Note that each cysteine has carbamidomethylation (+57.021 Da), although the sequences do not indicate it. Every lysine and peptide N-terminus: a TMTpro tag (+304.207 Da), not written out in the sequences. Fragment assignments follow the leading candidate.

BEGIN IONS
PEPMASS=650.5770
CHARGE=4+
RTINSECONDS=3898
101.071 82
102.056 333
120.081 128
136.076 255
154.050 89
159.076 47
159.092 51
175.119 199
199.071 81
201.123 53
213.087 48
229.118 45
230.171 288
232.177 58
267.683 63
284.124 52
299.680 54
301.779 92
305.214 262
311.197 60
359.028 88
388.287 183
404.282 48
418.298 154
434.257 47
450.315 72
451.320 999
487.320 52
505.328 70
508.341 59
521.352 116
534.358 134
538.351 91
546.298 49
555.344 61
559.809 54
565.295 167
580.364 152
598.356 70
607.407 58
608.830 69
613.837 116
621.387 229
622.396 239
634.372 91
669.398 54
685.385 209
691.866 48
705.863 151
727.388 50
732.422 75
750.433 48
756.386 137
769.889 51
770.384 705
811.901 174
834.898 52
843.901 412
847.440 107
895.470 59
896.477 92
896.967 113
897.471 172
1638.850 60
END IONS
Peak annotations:
451.32 y_1
598.36 y_2
299.68 y_2(2+)
685.39 y_3
418.30 b_1
505.33 b_2
634.37 b_3
559.81 b_7(2+)
705.86 b_9(2+)
770.38 b_10(2+)
843.90 b_11(2+)
534.36 y_2-CH4SO
267.68 y_2-CH4SO(2+)
621.39 y_3-CH4SO
750.43 y_4-CH4SO
896.48 y_5-NH3
487.32 b_2-H2O
834.90 b_11-H2O(2+)
201.12 int VE-CO
229.12 int VE
101.07 imm Q
102.06 imm E
136.08 imm Y
305.21 intact tag
Suggested sequence: LSEQAERYEEM[Oxidation]VESM[Oxidation]K 99%
Modified residues: oxidation on M11 and oxidation on M15; Chemical formula: C97[13C]14H181N23[15N]4O39S2; Calculated monoisotopic mass: 2598.2803 Da; Precursor error: -0.5 ppm; Intensity explained: 54%; Cleavages seen: 10 of 15; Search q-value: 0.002; Residues the ladder does not order: Q4-R7, Y8-E9, V12-E13

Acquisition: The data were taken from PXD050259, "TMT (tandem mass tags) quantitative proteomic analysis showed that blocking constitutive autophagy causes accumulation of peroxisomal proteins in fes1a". Source species: Arabidopsis thaliana. Nine-day-old seedlings were lysed in SDT buffer, digested with trypsin by FASP, and 100 µg peptides per sample were TMT-labelled. The pooled peptides were fractionated and analysed by LC-MS/MS on a Q Exactive HF. Recorded for this sample: material: seedlings; medium: MS solid medium. The proteins had been digested by trypsin. Instrument: Q Exactive HF, HCD.